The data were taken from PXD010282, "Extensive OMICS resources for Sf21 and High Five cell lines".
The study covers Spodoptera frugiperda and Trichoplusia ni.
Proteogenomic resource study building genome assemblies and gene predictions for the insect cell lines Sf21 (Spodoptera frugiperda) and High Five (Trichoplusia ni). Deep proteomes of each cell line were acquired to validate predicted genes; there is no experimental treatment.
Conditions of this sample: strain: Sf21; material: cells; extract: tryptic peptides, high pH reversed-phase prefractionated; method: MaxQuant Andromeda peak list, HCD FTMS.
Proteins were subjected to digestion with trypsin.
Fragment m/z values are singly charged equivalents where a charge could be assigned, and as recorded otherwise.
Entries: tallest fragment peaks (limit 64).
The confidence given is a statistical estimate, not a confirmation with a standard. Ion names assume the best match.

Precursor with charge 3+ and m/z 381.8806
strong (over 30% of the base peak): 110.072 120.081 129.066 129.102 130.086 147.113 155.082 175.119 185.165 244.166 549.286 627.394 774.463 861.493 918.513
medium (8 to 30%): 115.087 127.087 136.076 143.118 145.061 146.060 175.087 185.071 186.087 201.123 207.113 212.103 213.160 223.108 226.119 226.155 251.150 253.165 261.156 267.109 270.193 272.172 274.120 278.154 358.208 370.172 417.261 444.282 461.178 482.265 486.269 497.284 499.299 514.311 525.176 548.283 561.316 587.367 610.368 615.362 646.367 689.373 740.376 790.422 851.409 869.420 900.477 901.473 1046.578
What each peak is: 120.08: imm. F, 127.09: a(2), 129.07: int GA, 129.10: y(1)-H2O, 130.09: y(1)-NH3, 145.06: int GS, 147.11: y(1), 155.08: b(2), 186.09: int GAG, 212.10: int PN, 226.12: b(3), 261.16: y(2), 270.19: int IR, 358.21: y(3), 370.17: b(5), 417.26: int FIR, 497.28: y(4)-NH3, 514.31: y(4), 610.37: y(5)-NH3, 627.39: y(5), 774.46: y(6), 861.49: y(7), 918.51: y(8), 1046.58: y(10)
Best match: PGAGSFIRPNK
Confidence in the match: very strong, 99%
Mods: none | Formula: C51H82N16O14 | Mass error: +0.3 ppm | Matched intensity: 53% | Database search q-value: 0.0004 | Order not shown by the fragments: none